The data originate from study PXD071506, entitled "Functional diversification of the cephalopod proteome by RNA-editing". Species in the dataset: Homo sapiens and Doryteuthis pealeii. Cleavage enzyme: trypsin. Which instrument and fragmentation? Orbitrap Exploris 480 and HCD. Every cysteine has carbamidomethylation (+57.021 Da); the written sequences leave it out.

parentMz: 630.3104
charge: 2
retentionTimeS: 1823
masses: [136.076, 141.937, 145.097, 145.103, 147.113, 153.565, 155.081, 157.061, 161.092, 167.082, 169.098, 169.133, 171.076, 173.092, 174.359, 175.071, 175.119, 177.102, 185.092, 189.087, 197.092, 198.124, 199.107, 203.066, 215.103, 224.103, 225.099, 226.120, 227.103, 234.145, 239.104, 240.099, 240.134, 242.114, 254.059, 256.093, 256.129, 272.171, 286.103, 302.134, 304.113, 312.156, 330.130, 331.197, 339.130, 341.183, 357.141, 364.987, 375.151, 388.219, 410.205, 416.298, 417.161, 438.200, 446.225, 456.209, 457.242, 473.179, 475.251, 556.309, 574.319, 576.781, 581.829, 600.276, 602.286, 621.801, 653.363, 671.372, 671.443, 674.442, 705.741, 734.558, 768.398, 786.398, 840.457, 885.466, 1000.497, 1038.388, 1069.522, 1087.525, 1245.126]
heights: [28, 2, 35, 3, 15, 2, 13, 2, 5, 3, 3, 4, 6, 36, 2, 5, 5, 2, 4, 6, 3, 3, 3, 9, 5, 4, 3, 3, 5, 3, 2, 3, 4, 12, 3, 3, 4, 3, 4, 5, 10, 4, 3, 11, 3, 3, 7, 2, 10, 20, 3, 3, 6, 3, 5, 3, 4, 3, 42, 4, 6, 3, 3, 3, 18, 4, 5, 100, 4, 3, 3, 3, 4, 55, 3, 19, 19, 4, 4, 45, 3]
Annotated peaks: 145.097 a(2) | 147.113 y(1) | 155.081 b(2)-18 | 161.092 int(TS-28) | 167.082 int(PS-18) | 171.076 int(TS-18) | 173.092 b(2) | 175.071 int(SD-28) | 185.092 int(PS) | 189.087 int(TS) | 203.066 int(SD) | 215.103 int(DV) | 234.145 y(2) | 242.114 b(3)-18 | 286.103 int(TSD-18) | 302.134 int(SDV) | 304.113 int(TSD) | 312.156 int(VDP) | 330.130 int(DVD) | 331.197 y(3) | 341.183 int(PVSG) | 357.141 b(4)-18 | 375.151 b(4) | 388.219 y(4) | 417.161 int(SDVD) | 456.209 b(5)-18 | 457.242 y(5)-18 | 475.251 y(5) | 556.309 y(6)-18 | 574.319 y(6) | 621.801 p-17(2+) | 653.363 y(7)-18 | 671.372 y(7) | 786.398 y(8) | 885.466 y(9) | 1000.497 y(10) | 1069.522 y(11)-18 | 1087.525 y(11)
ID: ATSDVDPVSGPSK (0.99)
Chemical formula: C52H86N14O22
Theoretical neutral mass: 1258.6041 Da
Precursor error: +1.7 ppm
Neutral mass: 1258.606 Da
Stretches of unproven order: A1-T2